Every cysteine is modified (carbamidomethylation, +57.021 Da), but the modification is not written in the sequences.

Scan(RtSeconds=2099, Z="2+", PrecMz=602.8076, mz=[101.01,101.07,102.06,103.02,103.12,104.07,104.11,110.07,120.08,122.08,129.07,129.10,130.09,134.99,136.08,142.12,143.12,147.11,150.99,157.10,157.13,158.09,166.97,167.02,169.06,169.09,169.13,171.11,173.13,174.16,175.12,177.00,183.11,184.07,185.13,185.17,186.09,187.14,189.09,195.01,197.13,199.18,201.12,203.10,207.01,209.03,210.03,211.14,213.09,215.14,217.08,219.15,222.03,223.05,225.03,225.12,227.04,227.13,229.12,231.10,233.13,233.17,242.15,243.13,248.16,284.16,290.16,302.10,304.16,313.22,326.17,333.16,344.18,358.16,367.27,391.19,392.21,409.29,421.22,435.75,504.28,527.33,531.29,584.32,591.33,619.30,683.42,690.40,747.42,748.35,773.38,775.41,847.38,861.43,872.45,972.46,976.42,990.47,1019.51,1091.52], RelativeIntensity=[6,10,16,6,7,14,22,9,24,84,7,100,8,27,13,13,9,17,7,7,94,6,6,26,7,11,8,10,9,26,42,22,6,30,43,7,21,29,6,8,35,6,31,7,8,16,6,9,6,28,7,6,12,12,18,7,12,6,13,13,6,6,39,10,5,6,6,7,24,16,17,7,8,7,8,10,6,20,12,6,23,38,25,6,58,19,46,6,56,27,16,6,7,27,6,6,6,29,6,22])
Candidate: ITELEDISER
Probability correct: 0.99
Formula: C50H85N13O21
Explained intensity: 22%
Bonds covered: 9 of 9
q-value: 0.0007
What each peak is:
m/z 102.06: imm(E)
m/z 158.09: y1-17
m/z 175.12: y1
m/z 187.14: a2
m/z 197.13: b2-18
m/z 215.14: b2
m/z 304.16: y2
m/z 326.17: b3-18
m/z 344.18: b3
m/z 358.16: internal-LED
m/z 391.19: y3
m/z 504.28: y4
m/z 619.30: y5
m/z 748.35: y6
m/z 861.43: y7
m/z 972.46: y8-18
m/z 990.47: y8
m/z 1091.52: y9

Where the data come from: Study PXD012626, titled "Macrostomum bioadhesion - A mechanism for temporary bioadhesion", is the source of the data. Source species: Macrostomum lignano. The sample: strain: DV1. Proteolytic enzyme: trypsin. Instrument: Q Exactive (fragmentation by HCD).